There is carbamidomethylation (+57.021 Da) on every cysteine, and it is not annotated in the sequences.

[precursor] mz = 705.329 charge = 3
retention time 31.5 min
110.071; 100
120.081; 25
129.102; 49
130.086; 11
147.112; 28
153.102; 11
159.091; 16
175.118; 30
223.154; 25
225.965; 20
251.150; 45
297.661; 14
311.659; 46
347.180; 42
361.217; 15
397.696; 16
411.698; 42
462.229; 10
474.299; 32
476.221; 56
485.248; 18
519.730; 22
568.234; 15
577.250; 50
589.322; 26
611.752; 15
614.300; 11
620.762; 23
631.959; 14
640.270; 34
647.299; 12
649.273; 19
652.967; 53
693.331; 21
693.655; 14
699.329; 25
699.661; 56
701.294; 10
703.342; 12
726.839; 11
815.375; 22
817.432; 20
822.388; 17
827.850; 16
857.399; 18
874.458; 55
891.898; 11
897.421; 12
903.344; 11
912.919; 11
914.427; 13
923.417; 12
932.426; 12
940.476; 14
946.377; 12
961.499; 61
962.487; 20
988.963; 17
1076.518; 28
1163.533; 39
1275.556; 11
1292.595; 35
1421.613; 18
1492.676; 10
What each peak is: imm H (110.071) | imm F (120.081) | y1+ (175.118) | a2+ (223.154) | b2+ (251.150) | b5++ (311.659) | b6++ (347.180) | y3+ (361.217) | b7++ (411.698) | y4+ (474.299) | b8++ (476.221) | b4+ (485.248) | b9++ (519.730) | b10-H2O++ (568.234) | b10++ (577.250) | y5+ (589.322) | b11-H2O++ (611.752) | b11++ (620.762) | b12-H2O++ (640.270) | b12++ (649.273) | parent-H2O+++ (699.329) | parent-NH3+++ (699.661) | y15++ (815.375) | y7+ (817.432) | b7+ (822.388) | y8+ (874.458) | y17-H2O++ (923.417) | y17++ (932.426) | y9+ (961.499) | y18++ (988.963) | y10+ (1076.518) | y11+ (1163.533) | y12-NH3+ (1275.556) | y12+ (1292.595) | y13+ (1421.613) | y14+ (1492.676)
Best candidate: HLSFHAEESDSGLDDLSVR (high, 99%)
Mods: none; Formula: C89H136N26O34; Share of listed intensity explained: 70%; Backbone bonds with an ion: 15 of 18; Observed mass: 2112.965 Da

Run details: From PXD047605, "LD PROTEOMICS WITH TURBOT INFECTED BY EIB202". The sample originates from Scophthalmus maximus. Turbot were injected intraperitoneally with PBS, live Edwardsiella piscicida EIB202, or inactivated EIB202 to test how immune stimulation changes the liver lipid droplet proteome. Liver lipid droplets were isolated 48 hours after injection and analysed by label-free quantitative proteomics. Sample conditions: material: liver lipid droplets; time: 48 hours post-injection; treatment: PBS injection (control). The protease here was trypsin. Which instrument and fragmentation? Q Exactive HF and HCD.